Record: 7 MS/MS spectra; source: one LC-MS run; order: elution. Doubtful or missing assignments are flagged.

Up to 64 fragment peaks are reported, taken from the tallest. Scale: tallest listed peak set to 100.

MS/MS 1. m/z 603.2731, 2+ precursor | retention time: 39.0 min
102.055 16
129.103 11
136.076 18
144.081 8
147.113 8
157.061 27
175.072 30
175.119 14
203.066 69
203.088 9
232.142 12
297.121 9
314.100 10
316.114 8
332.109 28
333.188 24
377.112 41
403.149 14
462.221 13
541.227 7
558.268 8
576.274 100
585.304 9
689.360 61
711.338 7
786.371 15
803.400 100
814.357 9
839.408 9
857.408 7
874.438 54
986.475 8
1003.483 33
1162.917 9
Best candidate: SDEANLNETGR
Posterior probability: 0.99
Explained peaks:
  102.055 imm. E
  175.072 a2
  175.119 y1
  203.066 b2
  232.142 y2
  314.100 b3-H2O
  316.114 DEA internal
  332.109 b3
  333.188 y3
  403.149 b4
  558.268 y5-H2O
  576.274 y5
  689.360 y6
  786.371 y7-NH3
  803.400 y7
  857.408 y8-NH3
  874.438 y8
  1003.483 y9

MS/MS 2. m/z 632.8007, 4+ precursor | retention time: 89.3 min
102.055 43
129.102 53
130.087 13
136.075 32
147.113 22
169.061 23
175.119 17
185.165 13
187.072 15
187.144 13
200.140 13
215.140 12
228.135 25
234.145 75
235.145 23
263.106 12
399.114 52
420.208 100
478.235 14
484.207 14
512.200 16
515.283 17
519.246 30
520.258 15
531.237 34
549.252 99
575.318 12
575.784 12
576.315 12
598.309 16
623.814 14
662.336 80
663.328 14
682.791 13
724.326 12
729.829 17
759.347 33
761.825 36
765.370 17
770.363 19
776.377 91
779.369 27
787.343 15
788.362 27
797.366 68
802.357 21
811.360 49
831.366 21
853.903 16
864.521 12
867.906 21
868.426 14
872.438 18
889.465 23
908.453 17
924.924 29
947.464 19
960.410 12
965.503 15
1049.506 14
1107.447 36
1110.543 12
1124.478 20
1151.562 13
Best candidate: EGN[Deamidated]DLYREM[Oxidation]KETGVINLEGESK
Posterior probability: 0.85
Lower-ranked matches: something else (0.15)
Explained peaks:
  102.055 a1
  129.102 y1-H2O
  130.087 y1-NH3
  136.075 imm. Y
  147.113 y1
  169.061 b2-H2O
  187.072 b2
  200.140 IN-CO internal
  228.135 IN internal
  234.145 y2
  399.114 b4-H2O
  420.208 y4
  512.200 b5-H2O
  531.237 y5-H2O
  549.252 y5
  662.336 y6
  682.791 b11-H2O++
  759.347 y7-NH3
  761.825 b13-H2O++
  776.377 y7
  811.360 b14-H2O++
  831.366 b7-H2O
  867.906 b15-H2O++
  872.438 y8-NH3
  889.465 y8
  924.924 b16-H2O++
  960.410 b8-H2O
  1107.447 b9-H2O

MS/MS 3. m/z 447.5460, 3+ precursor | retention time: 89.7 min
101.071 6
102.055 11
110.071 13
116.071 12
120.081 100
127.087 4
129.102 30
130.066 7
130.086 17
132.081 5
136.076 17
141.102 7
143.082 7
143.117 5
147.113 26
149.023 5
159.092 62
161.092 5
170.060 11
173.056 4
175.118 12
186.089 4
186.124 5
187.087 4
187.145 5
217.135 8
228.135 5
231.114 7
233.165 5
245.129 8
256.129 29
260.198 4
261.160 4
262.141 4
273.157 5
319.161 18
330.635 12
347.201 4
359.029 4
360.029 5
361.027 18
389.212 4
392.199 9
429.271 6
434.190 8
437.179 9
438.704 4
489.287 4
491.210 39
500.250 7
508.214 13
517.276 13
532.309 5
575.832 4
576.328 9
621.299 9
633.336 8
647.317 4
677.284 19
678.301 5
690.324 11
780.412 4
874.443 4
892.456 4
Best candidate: SK[Carbamidomethyl]PFFWGDGDK
Posterior probability: 0.55
Lower-ranked matches: [Carbamidomethyl]-SKPFFWGDGDK (0.20); something else (0.25)
Positional isomers that this scan does not fully resolve.
Explained peaks for the first candidate:
  120.081 imm. F
  129.102 y1-H2O
  130.086 y1-NH3
  147.113 y1
  159.092 imm. W
  173.056 GD internal
  217.135 PF-CO internal
  245.129 PF internal
  256.129 b2-NH3
  262.141 y2
  273.157 b2
  319.161 y3
  330.635 y6-NH3++
  392.199 PFF internal
  434.190 y4
  491.210 y5
  500.250 b4-NH3
  517.276 b4
  647.317 b5-NH3
  677.284 y6

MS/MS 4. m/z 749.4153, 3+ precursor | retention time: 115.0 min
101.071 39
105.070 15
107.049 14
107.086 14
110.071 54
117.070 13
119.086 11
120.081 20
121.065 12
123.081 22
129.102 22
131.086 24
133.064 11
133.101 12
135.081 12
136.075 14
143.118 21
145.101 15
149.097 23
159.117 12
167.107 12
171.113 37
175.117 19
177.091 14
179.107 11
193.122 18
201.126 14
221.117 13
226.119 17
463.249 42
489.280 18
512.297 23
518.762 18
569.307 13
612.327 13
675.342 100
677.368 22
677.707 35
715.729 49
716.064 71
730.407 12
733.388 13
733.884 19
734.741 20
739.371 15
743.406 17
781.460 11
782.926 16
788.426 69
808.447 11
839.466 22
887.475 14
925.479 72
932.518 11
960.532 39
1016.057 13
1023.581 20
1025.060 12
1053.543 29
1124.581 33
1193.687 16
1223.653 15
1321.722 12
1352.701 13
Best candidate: TPQGK[Carbamidomethyl]LVLEVAQHLGENTVR
Posterior probability: 0.70
Lower-ranked matches: something else (0.30)
Explained peaks:
  101.071 imm. Q
  110.071 imm. H
  171.113 a2
  175.117 y1
  226.119 PQ internal
  463.249 y8++
  489.280 y4
  512.297 b9++
  518.762 y9-NH3++
  569.307 b5
  612.327 y11++
  675.342 y6
  715.729 y19+++
  716.064 y19+++ isotope
  733.388 y13++
  733.884 y13++ isotope
  743.406 p-H2O+++
  781.460 b7
  782.926 y14++
  788.426 y7
  839.466 y15++
  925.479 y8
  960.532 y17++
  1016.057 y18-NH3++
  1023.581 b9
  1053.543 y9
  1124.581 y10
  1193.687 b11
  1223.653 y11
  1321.722 b12
  1352.701 y12

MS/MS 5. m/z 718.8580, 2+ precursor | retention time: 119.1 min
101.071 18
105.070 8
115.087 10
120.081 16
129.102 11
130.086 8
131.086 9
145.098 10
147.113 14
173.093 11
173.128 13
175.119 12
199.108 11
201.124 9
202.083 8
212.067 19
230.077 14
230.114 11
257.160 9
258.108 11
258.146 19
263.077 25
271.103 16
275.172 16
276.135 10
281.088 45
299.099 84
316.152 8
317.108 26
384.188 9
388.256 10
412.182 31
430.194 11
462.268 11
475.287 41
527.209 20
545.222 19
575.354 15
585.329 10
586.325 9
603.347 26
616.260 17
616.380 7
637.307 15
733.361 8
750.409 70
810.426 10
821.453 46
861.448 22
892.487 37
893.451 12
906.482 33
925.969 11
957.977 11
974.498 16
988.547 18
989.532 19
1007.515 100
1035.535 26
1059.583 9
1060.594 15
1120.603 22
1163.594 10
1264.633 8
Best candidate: [Formyl]-NSSIDAAFQSLQK
Posterior probability: 0.90
Explained peaks:
  101.071 imm. Q
  120.081 imm. F
  129.102 y1-H2O
  130.086 y1-NH3
  147.113 y1
  173.128 SI-CO internal
  201.124 SI internal
  202.083 a2
  212.067 b2-H2O
  230.077 b2
  257.160 y2-H2O
  258.108 DAA internal
  258.146 y2-NH3
  275.172 y2
  276.135 FQ internal
  299.099 b3-H2O
  316.152 SID internal
  317.108 b3
  388.256 y3
  412.182 b4-H2O
  430.194 b4
  475.287 y4
  527.209 b5-H2O
  545.222 b5
  585.329 y5-H2O
  586.325 y5-NH3
  603.347 y5
  616.260 b6
  750.409 y6
  821.453 y7
  892.487 y8
  1007.515 y9
  1120.603 y10

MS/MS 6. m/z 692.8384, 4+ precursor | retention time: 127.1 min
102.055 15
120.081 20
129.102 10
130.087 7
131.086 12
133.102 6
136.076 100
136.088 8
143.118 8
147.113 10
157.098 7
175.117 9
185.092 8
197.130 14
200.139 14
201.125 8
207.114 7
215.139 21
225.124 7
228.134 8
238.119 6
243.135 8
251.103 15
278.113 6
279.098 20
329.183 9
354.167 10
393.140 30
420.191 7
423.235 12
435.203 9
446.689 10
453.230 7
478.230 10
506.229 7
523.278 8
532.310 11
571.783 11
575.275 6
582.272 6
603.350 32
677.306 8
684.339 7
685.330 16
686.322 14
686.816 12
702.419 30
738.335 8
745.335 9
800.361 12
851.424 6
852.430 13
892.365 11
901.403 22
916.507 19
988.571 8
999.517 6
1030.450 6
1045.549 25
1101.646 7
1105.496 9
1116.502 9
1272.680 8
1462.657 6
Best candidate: YDNIPEHAFYM[Oxidation]VGGIEDVVAK[Carbamidomethyl]AEK
Posterior probability: 0.35
Lower-ranked matches: something else (0.65)
Explained peaks:
  102.055 imm. E
  120.081 imm. F
  129.102 y1-H2O
  130.087 y1-NH3
  136.076 imm. Y
  147.113 y1
  157.098 VG internal
  200.139 NI-CO internal
  215.139 IE-CO internal
  225.124 IE-H2O internal
  228.134 NI internal
  243.135 IE internal
  251.103 a2
  279.098 b2
  329.183 y3-H2O
  393.140 b3
  435.203 PEHA internal
  478.230 a4
  506.229 b4
  523.278 y9++
  532.310 y4
  582.272 PEHAF internal
  603.350 y5
  702.419 y6
  745.335 PEHAFY internal
  916.507 y8
  1045.549 y9
  1272.680 y12

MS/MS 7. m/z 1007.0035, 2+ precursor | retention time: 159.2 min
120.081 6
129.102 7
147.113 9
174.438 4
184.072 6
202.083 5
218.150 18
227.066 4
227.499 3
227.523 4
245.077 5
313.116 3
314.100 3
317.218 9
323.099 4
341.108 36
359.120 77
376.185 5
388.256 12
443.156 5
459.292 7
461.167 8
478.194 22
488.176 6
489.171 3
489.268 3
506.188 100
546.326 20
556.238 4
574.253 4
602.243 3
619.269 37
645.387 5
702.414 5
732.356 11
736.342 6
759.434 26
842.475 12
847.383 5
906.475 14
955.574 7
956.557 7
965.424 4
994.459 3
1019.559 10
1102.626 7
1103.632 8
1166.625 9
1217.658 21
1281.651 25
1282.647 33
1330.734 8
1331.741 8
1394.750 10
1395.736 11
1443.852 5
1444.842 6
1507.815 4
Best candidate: [Formyl]-ESNFLIDFLM[Oxidation]GGVSAAVAK
Posterior probability: 0.90
Explained peaks:
  120.081 imm. F
  129.102 y1-H2O
  147.113 y1
  184.072 SN-H2O internal
  202.083 SN internal
  218.150 y2
  227.066 b2-H2O
  245.077 b2
  317.218 y3
  341.108 b3-H2O
  359.120 b3
  376.185 IDF internal
  388.256 y4
  459.292 y5
  478.194 a4
  488.176 b4-H2O
  489.268 FLID internal
  506.188 b4
  546.326 y6
  602.243 b5-NH3
  619.269 b5
  645.387 y7
  702.414 y8
  732.356 b6
  759.434 y9
  842.475 y10-CH4SO
  847.383 b7
  906.475 y10
  994.459 b8
  1019.559 y11
  1102.626 y12-CH4SO
  1103.632 y12-CH4SO isotope
  1166.625 y12
  1217.658 y13-CH4SO
  1281.651 y13
  1282.647 y13 isotope
  1330.734 y14-CH4SO
  1331.741 y14-CH4SO isotope
  1507.815 y15

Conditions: Organism(s): Saccharomyces cerevisiae. Sample details: material: mitochondria. Digestion enzyme: trypsin. Instrument for these spectra: Orbitrap Exploris 480.